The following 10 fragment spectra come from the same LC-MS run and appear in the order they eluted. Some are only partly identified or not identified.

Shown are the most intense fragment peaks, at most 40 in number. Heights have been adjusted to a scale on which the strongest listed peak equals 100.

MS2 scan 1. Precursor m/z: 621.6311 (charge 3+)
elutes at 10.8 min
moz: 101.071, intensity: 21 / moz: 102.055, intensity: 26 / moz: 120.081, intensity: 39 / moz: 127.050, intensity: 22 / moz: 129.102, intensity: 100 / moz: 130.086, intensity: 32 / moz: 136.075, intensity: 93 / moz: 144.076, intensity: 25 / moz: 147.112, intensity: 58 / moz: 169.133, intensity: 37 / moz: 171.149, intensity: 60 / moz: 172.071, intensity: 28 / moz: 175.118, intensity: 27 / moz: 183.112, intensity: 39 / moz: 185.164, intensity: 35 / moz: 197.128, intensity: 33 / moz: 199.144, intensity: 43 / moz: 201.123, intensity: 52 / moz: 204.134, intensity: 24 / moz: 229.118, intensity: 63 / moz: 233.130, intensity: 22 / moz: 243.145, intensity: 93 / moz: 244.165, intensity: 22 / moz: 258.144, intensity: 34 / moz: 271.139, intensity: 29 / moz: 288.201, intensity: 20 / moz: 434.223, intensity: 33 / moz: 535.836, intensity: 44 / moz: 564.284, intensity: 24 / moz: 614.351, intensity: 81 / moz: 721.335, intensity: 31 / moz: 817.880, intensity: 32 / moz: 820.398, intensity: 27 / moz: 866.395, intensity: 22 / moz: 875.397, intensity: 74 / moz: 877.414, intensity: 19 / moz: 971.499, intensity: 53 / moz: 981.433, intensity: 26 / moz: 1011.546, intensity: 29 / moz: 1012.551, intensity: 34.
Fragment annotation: 147.112 [y1 +K], 434.223 [y4 +GTE], 721.335 [y7 +ATD], 820.398 [y8 +V], 564.284 [y10^2 +H[+57.0215]L], 817.880 [y14^2], 875.397 [y15^2 +D], 229.118 [b2 +ID], 129.102 [y1-H2O], 130.086 [y1-NH3], 258.144 [y2-H2O], 866.395 [y15-H2O^2], 201.123 [a2], 102.055 [imm(E)], 136.075 [imm(Y)]
Peptide candidates:
1. IDENYTH[+57.0215]LVATDGTEK (0.35)
2. anything else (0.65)

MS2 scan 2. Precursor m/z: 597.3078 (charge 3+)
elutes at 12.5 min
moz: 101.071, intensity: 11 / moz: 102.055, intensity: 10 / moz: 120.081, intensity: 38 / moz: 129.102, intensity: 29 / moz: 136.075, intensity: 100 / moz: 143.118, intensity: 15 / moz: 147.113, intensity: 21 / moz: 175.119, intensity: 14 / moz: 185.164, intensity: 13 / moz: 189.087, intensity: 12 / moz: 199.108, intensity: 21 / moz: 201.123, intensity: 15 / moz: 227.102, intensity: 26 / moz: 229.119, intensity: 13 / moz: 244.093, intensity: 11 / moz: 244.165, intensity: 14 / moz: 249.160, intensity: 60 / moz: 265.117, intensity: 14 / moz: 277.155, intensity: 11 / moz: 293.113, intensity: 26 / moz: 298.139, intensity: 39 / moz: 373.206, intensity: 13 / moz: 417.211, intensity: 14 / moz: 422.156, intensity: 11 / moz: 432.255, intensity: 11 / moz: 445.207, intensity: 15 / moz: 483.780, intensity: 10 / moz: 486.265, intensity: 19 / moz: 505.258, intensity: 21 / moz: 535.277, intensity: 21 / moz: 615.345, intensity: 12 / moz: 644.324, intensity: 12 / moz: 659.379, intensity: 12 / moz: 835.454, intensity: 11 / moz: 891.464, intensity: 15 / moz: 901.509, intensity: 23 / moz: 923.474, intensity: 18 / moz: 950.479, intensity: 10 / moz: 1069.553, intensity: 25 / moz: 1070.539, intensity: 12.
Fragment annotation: 147.113 [y1 +K], 373.206 [y3 +PE], 615.345 [y5 +NK], 1069.553 [y9], 535.277 [y9^2], 644.324 [y11^2 +AF], 505.258 [y13^3 +PE], 277.155 [b2 +LY], 129.102 [y1-H2O], 249.160 [a2], 298.139 [internal PEA], 445.207 [internal PEAF], 102.055 [imm(E)], 120.081 [imm(F)], 136.075 [imm(Y)]
Peptide candidates:
1. LYPEAFPDQ[+0.9840]INKPEK (0.55)
2. anything else (0.45)

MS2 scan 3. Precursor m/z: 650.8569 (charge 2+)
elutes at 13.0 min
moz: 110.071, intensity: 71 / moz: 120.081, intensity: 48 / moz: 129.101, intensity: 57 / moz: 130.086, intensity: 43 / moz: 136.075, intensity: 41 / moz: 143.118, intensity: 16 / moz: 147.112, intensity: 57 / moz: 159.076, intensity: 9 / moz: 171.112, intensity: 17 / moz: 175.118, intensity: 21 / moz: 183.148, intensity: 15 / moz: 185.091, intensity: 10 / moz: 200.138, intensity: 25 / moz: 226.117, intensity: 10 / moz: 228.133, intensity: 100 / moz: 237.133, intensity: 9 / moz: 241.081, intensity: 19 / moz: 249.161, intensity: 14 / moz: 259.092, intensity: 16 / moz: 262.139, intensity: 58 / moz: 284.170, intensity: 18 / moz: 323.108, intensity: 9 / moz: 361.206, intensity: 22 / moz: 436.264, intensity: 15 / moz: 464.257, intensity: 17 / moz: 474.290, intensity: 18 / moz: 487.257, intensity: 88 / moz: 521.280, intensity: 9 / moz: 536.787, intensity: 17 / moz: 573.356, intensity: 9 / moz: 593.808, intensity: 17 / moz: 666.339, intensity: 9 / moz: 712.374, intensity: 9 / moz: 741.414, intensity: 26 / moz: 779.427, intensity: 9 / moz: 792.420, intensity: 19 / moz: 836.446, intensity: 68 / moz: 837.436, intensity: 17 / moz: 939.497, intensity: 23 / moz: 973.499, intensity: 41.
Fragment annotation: 147.112 [y1 +K], 262.139 [y2 +D], 361.206 [y3 +V], 666.339 [y6 +SAF], 779.427 [y7 +L], 836.446 [y8 +G], 973.499 [y9 +H], 487.257 [y9^2], 536.787 [y10^2 +V], 593.808 [y11^2 +N], 228.133 [b2 +LN], 464.257 [b4 +VH], 521.280 [b5 +G], 792.420 [b8 +LSA], 939.497 [b9 +F], 129.101 [y1-H2O], 130.086 [y1-NH3], 200.138 [a2], 436.264 [a4], 143.118 [internal GL-CO], 159.076 [internal SA], 171.112 [internal GL], 237.133 [internal VH], 110.071 [imm(H)], 120.081 [imm(F)]
Peptide candidates:
1. LNVHGLSAFVDK with an M+1 precursor (0.99)
Mods: none; Bond coverage: 10 of 11; Stretches of unproven order: S7-A8

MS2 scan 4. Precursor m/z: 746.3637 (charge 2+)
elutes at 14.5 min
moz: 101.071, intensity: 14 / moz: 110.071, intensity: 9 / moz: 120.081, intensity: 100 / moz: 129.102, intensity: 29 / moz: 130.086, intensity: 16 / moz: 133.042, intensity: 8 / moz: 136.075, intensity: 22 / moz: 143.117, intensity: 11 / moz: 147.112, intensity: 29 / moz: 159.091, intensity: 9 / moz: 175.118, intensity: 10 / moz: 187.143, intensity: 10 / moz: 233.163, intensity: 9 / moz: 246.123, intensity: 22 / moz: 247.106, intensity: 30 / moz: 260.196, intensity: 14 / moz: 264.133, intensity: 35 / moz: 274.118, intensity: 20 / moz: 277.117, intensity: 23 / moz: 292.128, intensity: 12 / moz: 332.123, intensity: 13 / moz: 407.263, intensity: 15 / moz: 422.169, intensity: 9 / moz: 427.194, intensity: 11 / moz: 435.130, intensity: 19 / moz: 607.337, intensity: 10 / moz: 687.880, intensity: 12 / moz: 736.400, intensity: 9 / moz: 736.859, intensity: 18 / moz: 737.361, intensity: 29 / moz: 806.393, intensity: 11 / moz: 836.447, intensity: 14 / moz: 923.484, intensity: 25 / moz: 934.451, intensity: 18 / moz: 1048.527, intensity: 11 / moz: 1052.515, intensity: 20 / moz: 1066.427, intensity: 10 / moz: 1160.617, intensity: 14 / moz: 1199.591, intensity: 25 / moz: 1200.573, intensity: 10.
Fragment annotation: 147.112 [y1 +K], 260.196 [y2 +L], 407.263 [y3 +F], 607.337 [y5 +AE], 836.447 [y7 +TQ], 923.484 [y8 +S], 1052.515 [y9 +E], 1199.591 [y10 +F], 292.128 [b2 +QY], 129.102 [y1-H2O], 130.086 [y1-NH3], 274.118 [b2-H2O], 422.169 [b3-NH3], 101.071 [a1], 264.133 [a2], 736.859 [p-H2O^2], 277.117 [internal FE], 120.081 [imm(F)], 136.075 [imm(Y)], 737.361 [p-H2O^2 M+1]
Peptide candidates:
1. QYFESTQAEFLK with an M+1 precursor (0.99)
Mods: none; Bond coverage: 8 of 11; Stretches of unproven order: Q1-Y2, T6-Q7, A8-E9

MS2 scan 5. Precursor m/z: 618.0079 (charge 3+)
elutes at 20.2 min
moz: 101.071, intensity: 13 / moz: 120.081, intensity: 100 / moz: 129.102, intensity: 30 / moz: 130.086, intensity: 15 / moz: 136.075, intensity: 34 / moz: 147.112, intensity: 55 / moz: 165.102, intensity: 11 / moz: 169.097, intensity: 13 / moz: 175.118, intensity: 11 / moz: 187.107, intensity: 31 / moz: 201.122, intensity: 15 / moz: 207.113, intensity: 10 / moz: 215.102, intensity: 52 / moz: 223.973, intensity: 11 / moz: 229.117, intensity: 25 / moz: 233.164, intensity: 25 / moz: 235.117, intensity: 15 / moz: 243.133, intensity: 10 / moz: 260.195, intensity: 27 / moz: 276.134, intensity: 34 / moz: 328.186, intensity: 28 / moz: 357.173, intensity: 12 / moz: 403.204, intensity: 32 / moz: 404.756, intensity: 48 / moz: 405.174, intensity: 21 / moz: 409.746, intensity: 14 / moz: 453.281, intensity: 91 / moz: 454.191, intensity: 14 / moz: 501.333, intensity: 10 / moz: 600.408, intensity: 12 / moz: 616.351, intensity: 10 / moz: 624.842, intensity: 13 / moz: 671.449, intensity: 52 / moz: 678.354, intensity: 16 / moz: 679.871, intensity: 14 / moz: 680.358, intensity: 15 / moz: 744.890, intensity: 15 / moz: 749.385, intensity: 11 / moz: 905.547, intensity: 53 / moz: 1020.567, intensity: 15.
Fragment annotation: 147.112 [y1 +K], 260.195 [y2 +L], 501.333 [y5 +AGL], 600.408 [y6 +V], 671.449 [y7 +A], 404.756 [y8^2 +H], 905.547 [y9 +P], 453.281 [y9^2], 1020.567 [y10 +D], 624.842 [y12^2 +EV], 215.102 [b2 +VD], 328.186 [b3 +L], 129.102 [y1-H2O], 130.086 [y1-NH3], 679.871 [y13-H2O^2], 680.358 [y13-NH3^2], 187.107 [a2], 201.122 [internal DL-CO], 229.117 [internal DL], 235.117 [internal PH], 276.134 [internal FQ], 357.173 [internal QEV], 405.174 [internal FQE], 101.071 [imm(Q)], 120.081 [imm(F)]
Peptide candidates:
1. VDLFQEVDPHAVAGLLK with an M+1 precursor (0.99)
Mods: none; Bond coverage: 11 of 16; Stretches of unproven order: V1-D2, F4-Q5, E6-V7, A13-L15

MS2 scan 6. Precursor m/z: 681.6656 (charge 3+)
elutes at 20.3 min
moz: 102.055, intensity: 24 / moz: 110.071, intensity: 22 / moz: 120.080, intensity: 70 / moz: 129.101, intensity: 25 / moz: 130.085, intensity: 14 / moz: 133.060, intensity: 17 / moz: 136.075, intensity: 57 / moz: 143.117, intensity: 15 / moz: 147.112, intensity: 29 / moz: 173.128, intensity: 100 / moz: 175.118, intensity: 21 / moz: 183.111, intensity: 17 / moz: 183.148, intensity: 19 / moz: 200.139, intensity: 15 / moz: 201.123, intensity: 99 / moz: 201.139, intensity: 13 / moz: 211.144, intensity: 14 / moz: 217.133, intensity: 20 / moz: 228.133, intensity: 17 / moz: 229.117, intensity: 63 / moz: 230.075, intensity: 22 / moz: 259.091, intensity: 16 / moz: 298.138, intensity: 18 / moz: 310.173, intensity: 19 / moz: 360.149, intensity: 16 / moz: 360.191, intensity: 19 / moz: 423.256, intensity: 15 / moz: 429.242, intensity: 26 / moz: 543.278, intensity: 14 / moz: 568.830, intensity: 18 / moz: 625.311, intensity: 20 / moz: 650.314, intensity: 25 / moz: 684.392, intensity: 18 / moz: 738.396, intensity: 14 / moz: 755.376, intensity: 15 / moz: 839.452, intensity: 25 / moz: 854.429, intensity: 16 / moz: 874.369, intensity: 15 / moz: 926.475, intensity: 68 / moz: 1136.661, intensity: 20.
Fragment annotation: 147.112 [y1 +K], 310.173 [y2 +Y], 423.256 [y3 +L], 625.311 [y5 +DS], 738.396 [y6 +L], 839.452 [y7 +T], 926.475 [y8 +S], 201.123 [b2 +SL], 543.278 [b5 +DNL], 874.369 [b8 +SDE], 129.101 [y1-H2O], 130.085 [y1-NH3], 183.111 [b2-H2O], 298.138 [b3-H2O], 173.128 [a2], 200.139 [internal NL-CO], 228.133 [internal NL], 229.117 [internal LD], 230.075 [internal DN], 259.091 [internal EE], 102.055 [imm(E)], 136.075 [imm(Y)]
Peptide candidates:
1. SLDNLSDEEISTLDSLYK with an M+1 precursor (0.99)
Mods: none; Bond coverage: 10 of 17; Stretches of unproven order: S1-L2, D3-L5, S6-E8, E9-I10, D14-S15

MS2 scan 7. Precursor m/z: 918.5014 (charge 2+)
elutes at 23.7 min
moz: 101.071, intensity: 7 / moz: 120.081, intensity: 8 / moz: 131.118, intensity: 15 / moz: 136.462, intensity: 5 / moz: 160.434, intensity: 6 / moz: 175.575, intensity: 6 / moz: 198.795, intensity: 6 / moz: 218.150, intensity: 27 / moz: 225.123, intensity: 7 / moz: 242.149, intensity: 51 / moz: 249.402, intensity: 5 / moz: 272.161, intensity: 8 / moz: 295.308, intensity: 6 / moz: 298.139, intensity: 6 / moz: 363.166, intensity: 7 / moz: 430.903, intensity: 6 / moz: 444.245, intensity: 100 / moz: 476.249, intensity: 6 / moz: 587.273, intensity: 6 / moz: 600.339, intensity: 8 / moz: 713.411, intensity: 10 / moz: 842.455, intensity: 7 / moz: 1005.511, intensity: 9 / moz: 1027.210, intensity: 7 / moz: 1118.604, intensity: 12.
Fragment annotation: 218.150 [y2 +AK], 444.245 [y4 +PE], 600.339 [y6 +GV], 713.411 [y7 +L], 842.455 [y8 +E], 1005.511 [y9 +Y], 1118.604 [y10 +L], 242.149 [b2 +IQ], 476.249 [b4 +FS], 225.123 [b2-NH3], 587.273 [b5-NH3], 298.139 [internal PEA], 363.166 [internal QFS], 101.071 [imm(Q)], 120.081 [imm(F)]
Peptide candidates:
1. IQFSQLLYELGVPEAK with an M+1 precursor (0.99)
Mods: none; Bond coverage: 9 of 15; Stretches of unproven order: I1-Q2, F3-S4, Q5-L6, G11-V12, P13-E14, A15-K16

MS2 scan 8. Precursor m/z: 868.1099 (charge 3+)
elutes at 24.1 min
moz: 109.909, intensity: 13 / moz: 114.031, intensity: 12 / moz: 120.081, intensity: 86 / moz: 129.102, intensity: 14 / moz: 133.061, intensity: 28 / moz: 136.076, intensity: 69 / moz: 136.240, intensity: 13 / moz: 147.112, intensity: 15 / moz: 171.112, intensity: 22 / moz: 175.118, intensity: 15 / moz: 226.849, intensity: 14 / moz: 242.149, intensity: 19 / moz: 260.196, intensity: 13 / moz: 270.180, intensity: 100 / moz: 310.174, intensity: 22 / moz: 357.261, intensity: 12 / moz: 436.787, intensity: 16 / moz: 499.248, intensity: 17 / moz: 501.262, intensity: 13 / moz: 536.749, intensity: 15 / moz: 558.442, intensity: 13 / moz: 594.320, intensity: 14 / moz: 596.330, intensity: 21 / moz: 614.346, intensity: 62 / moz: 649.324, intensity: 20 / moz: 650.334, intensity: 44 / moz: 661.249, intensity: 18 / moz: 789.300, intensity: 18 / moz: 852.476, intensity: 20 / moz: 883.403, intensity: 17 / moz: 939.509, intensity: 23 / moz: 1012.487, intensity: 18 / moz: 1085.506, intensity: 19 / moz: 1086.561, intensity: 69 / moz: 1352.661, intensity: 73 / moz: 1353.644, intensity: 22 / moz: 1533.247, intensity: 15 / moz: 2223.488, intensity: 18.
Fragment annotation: 147.112 [y1 +K], 310.174 [y2 +Y], 852.476 [y7], 939.509 [y8 +S], 501.262 [b5], 614.346 [b6 +L], 1012.487 [b10], 129.102 [y1-H2O], 596.330 [b6-H2O], 120.081 [imm(F)], 136.076 [imm(Y)]
Peptide candidates:
1. KGDSILPADDFDQIFSSIQTIYK with an M+1 precursor (0.90)
Mods: none; Bond coverage: 7 of 22; Stretches of unproven order: K1-I5, P7-D10, F11-F15, S17-I21

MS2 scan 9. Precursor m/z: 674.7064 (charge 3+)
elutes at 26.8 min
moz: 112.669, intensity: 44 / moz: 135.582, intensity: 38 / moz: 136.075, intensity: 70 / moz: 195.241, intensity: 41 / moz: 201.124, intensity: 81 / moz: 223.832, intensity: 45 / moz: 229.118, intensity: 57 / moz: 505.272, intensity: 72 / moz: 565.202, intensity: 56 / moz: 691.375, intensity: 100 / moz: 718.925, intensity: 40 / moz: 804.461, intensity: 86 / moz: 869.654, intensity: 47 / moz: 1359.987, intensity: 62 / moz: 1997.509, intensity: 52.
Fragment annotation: 691.375 [y6], 804.461 [y7 +I], 229.118 [b2 +DI], 505.272 [b4 +IY], 201.124 [a2], 136.075 [imm(Y)]
Peptide candidates:
1. DIIYTNIGDVLISVNPFK with an M+1 precursor (0.60)
2. anything else (0.40)

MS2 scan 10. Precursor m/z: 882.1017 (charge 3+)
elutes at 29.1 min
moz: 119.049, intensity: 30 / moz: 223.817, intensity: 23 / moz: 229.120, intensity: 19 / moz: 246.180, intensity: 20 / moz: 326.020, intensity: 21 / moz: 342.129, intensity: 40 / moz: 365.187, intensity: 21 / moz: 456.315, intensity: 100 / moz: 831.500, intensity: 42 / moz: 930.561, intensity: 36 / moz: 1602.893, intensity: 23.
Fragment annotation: 246.180 [y2 +VK], 456.315 [y4 +PI], 831.500 [y7 +DLF], 930.561 [y8 +V], 229.120 [internal DI], 342.129 [internal PED]
Peptide candidates:
1. DYNFTTDAPFSPEDIVDLFPIVK with an M+1 precursor (0.60)
2. anything else (0.40)

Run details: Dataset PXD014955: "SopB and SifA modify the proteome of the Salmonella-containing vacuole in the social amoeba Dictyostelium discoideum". The study covers Dictyostelium discoideum and Salmonella enterica subsp. enterica serovar Typhimurium str. 14028S. Conditions of this sample: fraction: gel slice 3. The digesting enzyme was trypsin. Instrument = Q Exactive; fragmentation = HCD.